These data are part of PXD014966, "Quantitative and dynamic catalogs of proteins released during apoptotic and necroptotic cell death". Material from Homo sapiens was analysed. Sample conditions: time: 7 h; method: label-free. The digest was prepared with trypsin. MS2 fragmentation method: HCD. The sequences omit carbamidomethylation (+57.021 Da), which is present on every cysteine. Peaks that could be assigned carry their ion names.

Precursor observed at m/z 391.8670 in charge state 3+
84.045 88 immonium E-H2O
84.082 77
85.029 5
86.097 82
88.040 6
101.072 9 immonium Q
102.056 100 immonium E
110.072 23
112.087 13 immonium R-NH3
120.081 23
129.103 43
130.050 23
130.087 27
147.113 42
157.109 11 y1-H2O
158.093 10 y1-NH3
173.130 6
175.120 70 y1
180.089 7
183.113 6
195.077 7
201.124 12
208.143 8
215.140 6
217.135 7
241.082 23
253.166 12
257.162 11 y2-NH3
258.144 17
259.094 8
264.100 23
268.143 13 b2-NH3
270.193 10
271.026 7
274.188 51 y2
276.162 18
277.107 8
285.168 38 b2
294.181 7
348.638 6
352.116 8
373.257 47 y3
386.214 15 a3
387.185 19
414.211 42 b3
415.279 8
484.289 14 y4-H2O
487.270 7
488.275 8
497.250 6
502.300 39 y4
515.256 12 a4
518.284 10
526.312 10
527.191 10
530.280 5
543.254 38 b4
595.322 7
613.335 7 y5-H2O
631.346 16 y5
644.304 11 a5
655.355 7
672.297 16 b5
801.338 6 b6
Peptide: RQEEEEVVR (99%)
PTMs: none | Elemental formula: C47H80N16O19 | Mass error: +0.5 ppm | Bond coverage: 7 of 8 | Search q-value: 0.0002 | Protein's organism: Homo sapiens | Neutral mass: 1172.579 Da